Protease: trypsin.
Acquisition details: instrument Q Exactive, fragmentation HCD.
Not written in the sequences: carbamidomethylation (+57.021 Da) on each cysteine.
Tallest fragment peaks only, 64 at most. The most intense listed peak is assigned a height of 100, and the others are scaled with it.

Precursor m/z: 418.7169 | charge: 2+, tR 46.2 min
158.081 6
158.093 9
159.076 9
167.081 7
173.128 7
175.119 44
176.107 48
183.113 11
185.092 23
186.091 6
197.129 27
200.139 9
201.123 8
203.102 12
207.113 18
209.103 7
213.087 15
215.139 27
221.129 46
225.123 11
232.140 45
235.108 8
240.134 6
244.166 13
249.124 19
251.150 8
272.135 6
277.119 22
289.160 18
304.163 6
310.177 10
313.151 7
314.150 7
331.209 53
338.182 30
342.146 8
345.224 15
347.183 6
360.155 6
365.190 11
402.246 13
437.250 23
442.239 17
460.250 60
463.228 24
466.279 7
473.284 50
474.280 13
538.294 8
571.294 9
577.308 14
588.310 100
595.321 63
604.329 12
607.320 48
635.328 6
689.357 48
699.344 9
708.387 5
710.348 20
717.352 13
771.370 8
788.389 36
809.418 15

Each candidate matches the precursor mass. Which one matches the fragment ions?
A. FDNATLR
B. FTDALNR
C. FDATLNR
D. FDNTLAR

Answer: B
Matched b and y fragment ions: 2 for A, 7 for B, 4 for C and 2 for D.

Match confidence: confident, 99%
Assigned peaks: y5 588.31 | y4 473.28 | y6 689.36 | a2 221.13 | y1 175.12 | b2 249.12 | y2 289.16 | y3 402.25 | y1-NH3 158.09 | y2-NH3 272.14